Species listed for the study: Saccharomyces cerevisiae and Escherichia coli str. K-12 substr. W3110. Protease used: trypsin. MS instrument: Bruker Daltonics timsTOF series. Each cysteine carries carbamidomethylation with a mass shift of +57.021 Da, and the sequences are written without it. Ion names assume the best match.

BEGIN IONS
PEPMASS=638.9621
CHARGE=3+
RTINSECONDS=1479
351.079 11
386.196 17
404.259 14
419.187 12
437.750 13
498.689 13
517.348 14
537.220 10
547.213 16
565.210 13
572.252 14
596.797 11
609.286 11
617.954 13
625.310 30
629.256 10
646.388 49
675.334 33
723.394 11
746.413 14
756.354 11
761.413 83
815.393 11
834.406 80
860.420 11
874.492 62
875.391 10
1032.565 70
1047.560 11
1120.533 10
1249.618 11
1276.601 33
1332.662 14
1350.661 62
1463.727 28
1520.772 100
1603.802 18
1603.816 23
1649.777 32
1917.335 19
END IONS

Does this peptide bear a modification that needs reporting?
Modified: yes (oxidation on M3).

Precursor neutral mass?
From (m/z − 1.00728) × 3 we get 1913.864 Da.

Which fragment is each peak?
404.259 y3; 437.750 y7++; 517.348 y4; 565.210 b5; 596.797 y10++; 625.310 y11++; 646.388 y5; 761.413 y6; 834.406 y15++; 874.492 y7; 1032.565 y9; 1249.618 y11; 1332.662 y12-H2O; 1350.661 y12; 1463.727 y13; 1520.772 y14; 1603.802 y15-CH4SO; 1649.777 y15-H2O

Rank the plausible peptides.
SCM[+15.9949]GLTGCGTIDELRTK
Estimated probability: 0.99

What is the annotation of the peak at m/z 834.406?
The peak at m/z 834.406 is the ion y15++, which here means the last 15 residues (MGLTGCGTIDELRTK), charge 2+.

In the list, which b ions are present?
b5.

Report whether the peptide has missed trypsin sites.
1, C-terminal to R15.